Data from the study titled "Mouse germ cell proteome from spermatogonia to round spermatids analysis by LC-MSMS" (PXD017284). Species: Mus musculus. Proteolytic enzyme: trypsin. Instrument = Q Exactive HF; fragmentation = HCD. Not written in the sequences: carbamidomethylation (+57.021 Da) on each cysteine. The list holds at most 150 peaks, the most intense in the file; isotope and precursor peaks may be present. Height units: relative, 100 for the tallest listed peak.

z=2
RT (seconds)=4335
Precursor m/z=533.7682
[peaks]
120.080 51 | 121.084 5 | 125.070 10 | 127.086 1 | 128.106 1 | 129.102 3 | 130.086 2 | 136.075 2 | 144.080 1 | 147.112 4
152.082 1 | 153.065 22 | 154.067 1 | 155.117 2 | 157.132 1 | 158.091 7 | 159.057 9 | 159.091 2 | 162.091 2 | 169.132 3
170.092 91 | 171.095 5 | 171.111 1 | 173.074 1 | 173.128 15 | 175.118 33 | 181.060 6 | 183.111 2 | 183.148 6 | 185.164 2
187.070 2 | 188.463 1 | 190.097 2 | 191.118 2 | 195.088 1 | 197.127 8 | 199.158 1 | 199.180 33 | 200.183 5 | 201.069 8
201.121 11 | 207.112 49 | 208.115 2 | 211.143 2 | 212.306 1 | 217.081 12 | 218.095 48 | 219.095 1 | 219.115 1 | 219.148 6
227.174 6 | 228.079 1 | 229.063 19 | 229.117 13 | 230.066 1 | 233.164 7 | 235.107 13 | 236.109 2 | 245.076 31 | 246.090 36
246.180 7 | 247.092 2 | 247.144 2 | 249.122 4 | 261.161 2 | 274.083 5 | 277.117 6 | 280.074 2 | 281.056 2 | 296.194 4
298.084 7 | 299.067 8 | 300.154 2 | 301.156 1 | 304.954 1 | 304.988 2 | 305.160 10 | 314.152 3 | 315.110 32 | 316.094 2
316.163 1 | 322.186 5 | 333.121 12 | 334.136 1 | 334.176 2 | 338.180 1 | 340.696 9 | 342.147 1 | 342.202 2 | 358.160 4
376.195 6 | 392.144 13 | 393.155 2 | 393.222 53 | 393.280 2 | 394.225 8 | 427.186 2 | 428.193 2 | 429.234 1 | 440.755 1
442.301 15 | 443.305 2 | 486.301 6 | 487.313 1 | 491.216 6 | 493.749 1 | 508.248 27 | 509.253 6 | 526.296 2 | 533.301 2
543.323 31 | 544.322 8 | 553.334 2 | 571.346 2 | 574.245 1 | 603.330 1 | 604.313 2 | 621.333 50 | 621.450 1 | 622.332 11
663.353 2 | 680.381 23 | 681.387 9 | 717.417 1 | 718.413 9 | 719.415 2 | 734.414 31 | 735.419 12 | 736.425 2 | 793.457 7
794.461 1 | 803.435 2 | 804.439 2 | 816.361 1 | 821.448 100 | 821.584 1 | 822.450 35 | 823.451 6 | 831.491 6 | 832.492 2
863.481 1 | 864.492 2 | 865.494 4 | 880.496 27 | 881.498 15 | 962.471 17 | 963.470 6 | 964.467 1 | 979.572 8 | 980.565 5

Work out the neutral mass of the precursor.
1065.522 Da, calculated as (m/z − 1.00728) × 2.

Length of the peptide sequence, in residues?
The peptide has 9 residues.

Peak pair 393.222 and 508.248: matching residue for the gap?
A gap of 115.026 fits aspartate (D), residue mass 115.027.

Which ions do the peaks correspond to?
y_1 +R at 175.118 | y_2 +F at 322.186 | y_3 +A at 393.222 | y_4 +D at 508.248 | y_5 +I at 621.333 | y_6 +I at 734.414 | y_7 +S at 821.448 | b_2 +NM at 246.090 | b_3 +S at 333.121 | y_1-NH3 at 158.091 | y_2-NH3 at 305.160 | y_3-NH3 at 376.195 | y_7-H2O at 803.435 | b_2-H2O at 228.079 | b_2-NH3 at 229.063 | b_3-H2O at 315.110 | b_3-NH3 at 316.094 | a_2 at 218.095 | internal-SI-CO at 173.128 | internal-SI-H2O at 183.111 | internal-DA at 187.070 | internal-II-CO at 199.180 | internal-SI at 201.121 | internal-II at 227.174 | internal-ID at 229.117 | internal-IDA at 300.154 | internal-DAF at 334.136 | internal-IID at 342.202 | internal-SIID at 429.234 | immonium F at 120.080 | immonium F 13C at 121.084 | internal-II-CO 13C at 200.183 | b_2-NH3 13C at 230.066 | b_2 13C at 247.092 | y_3 13C at 394.225 | y_4 13C at 509.253 | y_5 13C at 622.332 | y_6 13C at 735.419 | y_6 13C2 at 736.425 | y_7-H2O 13C at 804.439 | y_7 13C at 822.450 | y_7 13C2 at 823.451

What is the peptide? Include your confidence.
1. NMSIIDAFR 0.99
Probable co-eluting peptide: SFLFEPVVK, 2+, precursor 533.30. Ions: y_1 at 147.112 | b_2 at 235.107 | y_2 at 246.180 | y_4 at 442.301 | y_5 at 571.346 | y_6 at 718.413 | y_7 at 831.491